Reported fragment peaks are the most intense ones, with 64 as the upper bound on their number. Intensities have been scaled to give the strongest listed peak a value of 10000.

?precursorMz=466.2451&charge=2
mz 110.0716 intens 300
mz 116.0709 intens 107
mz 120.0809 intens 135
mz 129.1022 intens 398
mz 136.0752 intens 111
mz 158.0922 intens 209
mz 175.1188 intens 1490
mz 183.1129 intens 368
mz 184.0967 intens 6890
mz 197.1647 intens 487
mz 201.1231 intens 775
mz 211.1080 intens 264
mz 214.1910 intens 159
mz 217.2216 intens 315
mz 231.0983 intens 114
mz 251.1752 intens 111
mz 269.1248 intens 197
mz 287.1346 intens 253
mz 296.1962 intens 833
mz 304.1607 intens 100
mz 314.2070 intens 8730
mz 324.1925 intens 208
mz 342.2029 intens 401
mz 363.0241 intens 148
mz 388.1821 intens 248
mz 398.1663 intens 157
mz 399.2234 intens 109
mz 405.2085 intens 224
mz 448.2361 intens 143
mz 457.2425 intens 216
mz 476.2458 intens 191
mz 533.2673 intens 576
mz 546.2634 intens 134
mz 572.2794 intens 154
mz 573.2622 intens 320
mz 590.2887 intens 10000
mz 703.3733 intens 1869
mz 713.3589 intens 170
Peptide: K[Succinyl]IGGATER
Probability correct: 90%
Modifications: succinylation on K1
Chemical formula: C38H66N12O15
Monoisotopic mass: 930.4771 Da
Precursor error: -1.5 ppm
Matched intensity: 70%
Bond coverage: 7 of 7
Protein match: Fumarate hydratase, mitochondrial (Fh, P97807)
Measured neutral mass: 930.476 Da
Peptide ends: one end was not made by the enzyme
Residues the ladder does not order: none
Peaks accounted for: 175.1188 -> y1, 304.1607 -> y2, 405.2085 -> y3, 476.2458 -> y4, 533.2673 -> y5, 590.2887 -> y6, 703.3733 -> y7, 342.2029 -> b2, 399.2234 -> b3, 158.0922 -> y1-17, 287.1346 -> y2-17, 388.1821 -> y3-17, 572.2794 -> y6-18, 573.2622 -> y6-17, 324.1925 -> b2-18, 201.1231 -> a1, 314.2070 -> a2, 457.2425 -> parent-18^2, 231.0983 -> TE internal

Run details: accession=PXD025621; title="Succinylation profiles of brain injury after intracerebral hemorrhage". Derived from Mus musculus. Sample conditions: strain: C57BL/6; material: brain tissue; treatment: sham (saline injection); time: 3 days after surgery; extract: succinyllysine-enriched peptides. Protein cleavage by trypsin. Instrument and fragmentation method: Q Exactive HF, HCD.